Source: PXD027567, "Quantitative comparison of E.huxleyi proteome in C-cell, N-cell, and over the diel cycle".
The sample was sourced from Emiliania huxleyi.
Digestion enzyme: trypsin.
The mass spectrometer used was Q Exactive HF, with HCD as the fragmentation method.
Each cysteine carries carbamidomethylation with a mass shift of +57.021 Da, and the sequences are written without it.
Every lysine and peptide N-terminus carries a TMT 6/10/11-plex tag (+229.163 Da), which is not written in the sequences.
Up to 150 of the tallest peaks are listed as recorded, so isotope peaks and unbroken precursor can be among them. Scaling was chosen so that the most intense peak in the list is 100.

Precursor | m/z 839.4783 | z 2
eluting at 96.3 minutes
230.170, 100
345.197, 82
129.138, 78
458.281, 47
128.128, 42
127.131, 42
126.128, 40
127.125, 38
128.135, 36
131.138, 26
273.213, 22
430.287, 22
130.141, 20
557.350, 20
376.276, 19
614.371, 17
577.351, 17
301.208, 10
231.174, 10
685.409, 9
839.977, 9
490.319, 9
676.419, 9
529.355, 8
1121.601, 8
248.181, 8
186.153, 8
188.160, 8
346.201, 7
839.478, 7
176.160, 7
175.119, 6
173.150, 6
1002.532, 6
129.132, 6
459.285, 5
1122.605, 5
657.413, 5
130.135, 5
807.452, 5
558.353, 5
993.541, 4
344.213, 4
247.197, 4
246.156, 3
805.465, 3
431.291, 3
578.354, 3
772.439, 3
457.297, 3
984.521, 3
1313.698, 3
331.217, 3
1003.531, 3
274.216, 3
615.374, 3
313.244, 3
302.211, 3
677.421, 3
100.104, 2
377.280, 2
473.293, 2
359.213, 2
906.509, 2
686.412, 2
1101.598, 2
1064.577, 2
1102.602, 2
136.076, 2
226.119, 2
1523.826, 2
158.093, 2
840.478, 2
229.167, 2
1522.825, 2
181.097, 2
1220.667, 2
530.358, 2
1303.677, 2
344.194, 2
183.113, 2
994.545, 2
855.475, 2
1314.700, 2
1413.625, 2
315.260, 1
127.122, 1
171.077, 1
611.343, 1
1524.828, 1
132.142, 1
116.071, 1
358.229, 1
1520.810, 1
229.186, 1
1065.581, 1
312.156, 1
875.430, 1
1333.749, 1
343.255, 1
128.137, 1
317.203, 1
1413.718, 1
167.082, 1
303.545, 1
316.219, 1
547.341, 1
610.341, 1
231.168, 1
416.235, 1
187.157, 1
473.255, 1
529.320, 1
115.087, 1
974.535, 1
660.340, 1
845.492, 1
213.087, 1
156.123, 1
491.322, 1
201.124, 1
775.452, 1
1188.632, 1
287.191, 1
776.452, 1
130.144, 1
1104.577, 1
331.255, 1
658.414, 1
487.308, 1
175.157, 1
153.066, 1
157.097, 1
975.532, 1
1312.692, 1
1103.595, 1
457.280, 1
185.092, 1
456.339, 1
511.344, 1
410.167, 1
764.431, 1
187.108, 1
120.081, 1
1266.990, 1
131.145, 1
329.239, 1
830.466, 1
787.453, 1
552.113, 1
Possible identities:
1. DLVGASTEVSNK, probability 0.99
Mods: only the fixed ones | Elemental formula: C66[13C]8H126N16[15N]2O25 | Precursor error: +4.2 ppm | Intensity explained: 83% | Bond coverage: 11 of 11 | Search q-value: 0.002 | Organism: Emiliania huxleyi
Labelled peaks: 126.128 = tag reporter, 127.122 = tag reporter, 127.125 = tag reporter, 127.131 = tag reporter, 128.128 = tag reporter, 128.135 = tag reporter, 128.137 = tag reporter, 129.132 = tag reporter, 129.138 = tag reporter, 130.135 = tag reporter, 130.141 = tag reporter, 130.144 = tag reporter, 131.138 = tag reporter, 131.145 = tag reporter, 132.142 = tag reporter isotope, 157.097 = int VG, 187.108 = int VS, 230.170 = whole tag, 231.174 = whole tag isotope, 317.203 = a1+, 345.197 = b1+, 346.201 = b1+ isotope, 376.276 = y1+, 377.280 = y1+ isotope, 430.287 = a2+, 431.291 = a2+ isotope, 458.281 = b2+, 459.285 = b2+ isotope, 473.293 = y2-NH3+, 490.319 = y2+, 491.322 = y2+ isotope, 529.355 = a3+, 530.358 = a3+ isotope, 557.350 = b3+, 558.353 = b3+ isotope, 577.351 = y3+, 578.354 = y3+ isotope, 614.371 = b4+, 615.374 = b4+ isotope, 657.413 = a5+, 658.414 = y4-H2O+, 676.419 = y4+, 677.421 = y4+ isotope, 685.409 = b5+, 686.412 = b5+ isotope, 772.439 = b6+, 787.453 = y5-H2O+, 805.465 = y5+, 830.466 = p-H2O++, 839.478 = p++, 839.977 = p++ isotope, 840.478 = p++ 2nd isotope, 855.475 = b7-H2O+, 906.509 = y6+, 974.535 = a8+, 975.532 = a8+ isotope, 984.521 = b8-H2O+, 993.541 = y7+, 994.545 = y7+ isotope, 1002.532 = b8+, 1003.531 = b8+ isotope, 1064.577 = y8+, 1065.581 = y8+ isotope, 1101.598 = b9+, 1102.602 = b9+ isotope, 1104.577 = y9-NH3+, 1121.601 = y9+, 1122.605 = y9+ isotope, 1188.632 = b10+, 1220.667 = y10+, 1333.749 = y11+